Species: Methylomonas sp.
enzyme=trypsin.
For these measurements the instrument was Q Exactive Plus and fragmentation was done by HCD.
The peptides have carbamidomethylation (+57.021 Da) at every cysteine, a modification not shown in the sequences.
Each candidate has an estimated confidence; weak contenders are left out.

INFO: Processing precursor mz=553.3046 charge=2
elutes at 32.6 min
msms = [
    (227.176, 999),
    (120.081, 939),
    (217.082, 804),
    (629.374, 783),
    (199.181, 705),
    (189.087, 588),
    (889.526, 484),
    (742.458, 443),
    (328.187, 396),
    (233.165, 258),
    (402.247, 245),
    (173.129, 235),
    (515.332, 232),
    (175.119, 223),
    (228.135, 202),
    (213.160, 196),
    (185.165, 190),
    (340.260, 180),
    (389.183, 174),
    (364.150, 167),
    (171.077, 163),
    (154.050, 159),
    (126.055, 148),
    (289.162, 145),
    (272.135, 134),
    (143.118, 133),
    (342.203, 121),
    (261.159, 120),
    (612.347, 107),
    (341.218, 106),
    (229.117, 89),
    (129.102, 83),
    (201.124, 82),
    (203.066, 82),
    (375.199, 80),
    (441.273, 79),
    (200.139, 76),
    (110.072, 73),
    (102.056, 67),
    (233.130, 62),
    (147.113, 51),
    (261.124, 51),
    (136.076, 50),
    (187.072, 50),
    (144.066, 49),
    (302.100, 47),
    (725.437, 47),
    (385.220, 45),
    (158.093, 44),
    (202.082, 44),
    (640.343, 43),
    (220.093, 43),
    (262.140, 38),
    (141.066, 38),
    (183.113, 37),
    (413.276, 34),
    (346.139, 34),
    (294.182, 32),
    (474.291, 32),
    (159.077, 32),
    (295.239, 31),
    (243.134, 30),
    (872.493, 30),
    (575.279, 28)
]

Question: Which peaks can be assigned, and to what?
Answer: 175.119: y1 +R, 289.162: y2 +N, 402.247: y3 +I, 515.332: y4 +L, 629.374: y5 +N, 742.458: y6 +L, 889.526: y7 +F, 217.082: b2 +SE, 364.150: b3 +F, 158.093: y1-NH3, 272.135: y2-NH3, 385.220: y3-NH3, 612.347: y5-NH3, 725.437: y6-NH3, 872.493: y7-NH3, 346.139: b3-H2O, 189.087: a2, 199.181: int(LI-CO), 200.139: int(LN-CO), 227.176: int(LI), 228.135: int(LN), 233.165: int(FL-CO), 261.159: int(FL), 341.218: int(LNL), 102.056: imm. E, 120.081: imm. F

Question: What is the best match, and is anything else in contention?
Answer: SEFLNLINR - 99%

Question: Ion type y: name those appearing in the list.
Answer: y1, y2, y3, y4, y5, y6 and y7.